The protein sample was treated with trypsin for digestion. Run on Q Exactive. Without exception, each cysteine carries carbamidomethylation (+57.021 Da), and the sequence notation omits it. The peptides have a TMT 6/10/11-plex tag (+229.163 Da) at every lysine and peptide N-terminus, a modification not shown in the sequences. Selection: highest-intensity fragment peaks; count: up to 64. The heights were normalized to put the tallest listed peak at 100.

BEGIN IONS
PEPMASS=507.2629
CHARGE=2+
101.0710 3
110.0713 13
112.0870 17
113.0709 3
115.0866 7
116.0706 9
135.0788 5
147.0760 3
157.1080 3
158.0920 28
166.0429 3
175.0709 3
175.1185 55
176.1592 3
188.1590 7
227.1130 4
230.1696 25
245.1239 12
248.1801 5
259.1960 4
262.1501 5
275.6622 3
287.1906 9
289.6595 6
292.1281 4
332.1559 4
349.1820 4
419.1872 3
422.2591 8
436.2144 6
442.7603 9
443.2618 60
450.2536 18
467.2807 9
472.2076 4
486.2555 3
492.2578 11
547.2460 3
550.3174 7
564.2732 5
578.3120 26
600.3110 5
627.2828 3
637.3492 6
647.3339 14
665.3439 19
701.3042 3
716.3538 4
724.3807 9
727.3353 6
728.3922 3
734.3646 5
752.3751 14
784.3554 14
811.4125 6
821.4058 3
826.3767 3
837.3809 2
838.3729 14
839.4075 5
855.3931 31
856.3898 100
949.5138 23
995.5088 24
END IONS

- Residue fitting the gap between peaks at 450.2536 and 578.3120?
  Observed difference: 128.0584. Matching residue: glutamine (Q). Residue mass: 128.0586.

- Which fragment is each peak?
  175.1185 y1+, 158.0920 y1-NH3+, 578.3120 b3+, 230.1696 tag ion, 665.3439 b4+, 450.2536 b2+, 112.0870 imm R-NH3, 752.3751 b5+, 647.3339 b4-H2O+, 245.1239 y2-NH3+, 287.1906 b1+, 724.3807 a5+, 422.2591 a2+, 550.3174 a3+, 637.3492 a4+, 811.4125 a6+, 727.3353 y6+, 436.2144 y4+, 734.3646 b5-H2O+, 262.1501 y2+, 564.2732 y5+, 839.4075 b6+, 332.1559 y3-NH3+, 349.1820 y3+, 259.1960 a1+, 101.0710 imm Q, 419.1872 y4-NH3+, 157.1080 y1-H2O+, 547.2460 y5-NH3+

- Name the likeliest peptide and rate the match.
  1. GYQSSSR - high

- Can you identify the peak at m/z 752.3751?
  Assignment for m/z 752.3751: b5+, i.e. the first 5 residues (GYQSS), charge 1+.

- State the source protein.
  TLDc domain-containing protein (NEMVEDRAFT_v1g217778, A7SUR2), residues 9 to 15.

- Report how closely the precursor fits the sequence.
  Calculation gives m/z 507.2643, hence an error of -2.8 ppm.